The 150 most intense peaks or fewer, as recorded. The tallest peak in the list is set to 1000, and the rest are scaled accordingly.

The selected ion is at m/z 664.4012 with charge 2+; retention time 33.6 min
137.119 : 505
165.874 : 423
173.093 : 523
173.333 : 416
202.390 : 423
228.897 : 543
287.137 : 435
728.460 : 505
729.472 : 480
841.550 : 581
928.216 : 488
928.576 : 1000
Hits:
  TANLSLGINLLAK, good, 90%
Molecular formula: C59H106N16O18; Theoretical neutral mass: 1326.7871 Da; Precursor error: +0.6 ppm; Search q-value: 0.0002
Fragment matches: 173.093 b2, 287.137 b3, 728.460 y7, 841.550 y8, 928.576 y9

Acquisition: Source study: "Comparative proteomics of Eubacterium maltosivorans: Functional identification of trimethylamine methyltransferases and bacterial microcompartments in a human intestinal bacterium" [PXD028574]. The sample under study is from Eubacterium maltosivorans. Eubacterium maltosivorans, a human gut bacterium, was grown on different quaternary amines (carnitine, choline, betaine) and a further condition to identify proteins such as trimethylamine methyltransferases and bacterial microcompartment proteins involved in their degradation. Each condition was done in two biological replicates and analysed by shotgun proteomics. The peptides result from digestion with trypsin. The measurements used Orbitrap Exploris 480 as the mass spectrometer and HCD for fragmentation.